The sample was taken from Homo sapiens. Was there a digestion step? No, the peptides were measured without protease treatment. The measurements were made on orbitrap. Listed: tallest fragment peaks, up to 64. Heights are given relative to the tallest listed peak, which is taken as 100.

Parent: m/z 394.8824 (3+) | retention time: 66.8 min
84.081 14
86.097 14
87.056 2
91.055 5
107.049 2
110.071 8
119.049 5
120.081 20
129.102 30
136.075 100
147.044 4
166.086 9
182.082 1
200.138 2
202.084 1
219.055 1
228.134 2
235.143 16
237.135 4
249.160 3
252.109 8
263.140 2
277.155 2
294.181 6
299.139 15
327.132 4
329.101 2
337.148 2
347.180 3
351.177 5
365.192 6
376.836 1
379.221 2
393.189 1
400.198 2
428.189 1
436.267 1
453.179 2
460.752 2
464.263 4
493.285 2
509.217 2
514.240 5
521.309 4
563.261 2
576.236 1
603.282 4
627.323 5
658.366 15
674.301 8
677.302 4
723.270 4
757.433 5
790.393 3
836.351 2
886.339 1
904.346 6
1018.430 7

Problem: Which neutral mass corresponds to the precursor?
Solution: 1181.625 Da, where the mass equals 3 times (m/z − 1.00728).

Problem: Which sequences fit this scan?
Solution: VYYVHNIKF
Confidence: confident, 99%

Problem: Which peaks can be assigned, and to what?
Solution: {"imm(K-NH3)": 84.08, "imm(L/I)": 86.10, "imm(N)": 87.06, "imm(H)": 110.07, "imm(F)": 120.08, "imm(Y)": 136.08, "y1": 166.09, "internal NI-CO": 200.14, "internal NI": 228.13, "a2": 235.14, "internal VH": 237.14, "internal HN": 252.11, "b2": 263.14, "y2-NH3": 277.16, "y2": 294.18, "internal YY-CO": 299.14, "internal YY": 327.13, "internal VHN": 351.18, "internal HNI": 365.19, "y6++": 379.22, "internal YVH": 400.20, "y7++": 460.75, "internal VHNI": 464.26, "internal HNIK": 493.29, "internal YVHN": 514.24, "y4": 521.31, "internal YYVH": 563.26, "y5": 658.37, "y6": 757.43}

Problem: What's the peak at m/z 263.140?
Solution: It is b2 at m/z 263.140: the first 2 residues (VY), charge 1+.

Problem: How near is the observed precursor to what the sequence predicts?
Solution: The error is +1.7 ppm, given a calculated m/z of 394.8817.

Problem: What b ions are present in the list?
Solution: b2.